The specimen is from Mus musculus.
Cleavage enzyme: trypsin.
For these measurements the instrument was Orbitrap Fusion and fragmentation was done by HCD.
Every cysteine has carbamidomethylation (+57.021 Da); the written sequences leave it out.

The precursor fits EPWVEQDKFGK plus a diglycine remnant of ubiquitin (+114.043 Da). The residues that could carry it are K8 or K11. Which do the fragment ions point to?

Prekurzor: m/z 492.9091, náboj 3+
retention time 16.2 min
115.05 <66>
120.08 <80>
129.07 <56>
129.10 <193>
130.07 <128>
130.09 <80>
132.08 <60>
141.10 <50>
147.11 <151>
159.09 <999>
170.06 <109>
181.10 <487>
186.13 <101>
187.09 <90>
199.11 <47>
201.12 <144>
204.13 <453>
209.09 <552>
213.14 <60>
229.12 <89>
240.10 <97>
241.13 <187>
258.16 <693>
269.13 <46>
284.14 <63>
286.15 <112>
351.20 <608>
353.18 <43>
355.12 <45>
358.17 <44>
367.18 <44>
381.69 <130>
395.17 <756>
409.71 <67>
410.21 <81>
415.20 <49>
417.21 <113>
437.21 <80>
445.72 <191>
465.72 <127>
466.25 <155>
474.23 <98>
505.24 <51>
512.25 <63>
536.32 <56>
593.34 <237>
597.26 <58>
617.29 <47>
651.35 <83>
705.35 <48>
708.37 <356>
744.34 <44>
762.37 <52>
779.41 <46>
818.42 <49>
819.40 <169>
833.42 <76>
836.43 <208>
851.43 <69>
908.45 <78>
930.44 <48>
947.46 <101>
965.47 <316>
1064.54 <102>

Site = K8; peptide = EPWVEQDK[+114.0429]FGK. Compatible with y1 at 147.11, y2 at 204.13 and y3 at 351.20: K8. Not compatible: K11.

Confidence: near certain, 99%
Ion assignments: 159.09 -> W immonium; 395.17 -> b3-18; 258.16 -> int(WV-28); 351.20 -> y3; 209.09 -> b2-18; 204.13 -> y2; 708.37 -> y5; 965.47 -> y7; 593.34 -> y4; 836.43 -> y6; 129.10 -> y1-18; 819.40 -> y6-17; 147.11 -> y1; 201.12 -> int(VE-28); 286.15 -> int(WV); 1064.54 -> y8; 947.46 -> y7-18; 186.13 -> y2-18; 474.23 -> y7-18(2+); 229.12 -> int(VE); 410.21 -> y6-17(2+); 120.08 -> F immonium; 130.09 -> y1-17; 409.71 -> y6-18(2+); 512.25 -> b4; 284.14 -> int(PW); 505.24 -> int(DK[+114.0429]F); 818.42 -> y6-18; 415.20 -> int(WVE); 617.29 -> y9-17(2+); 199.11 -> a2; 358.17 -> int(DK[+114.0429])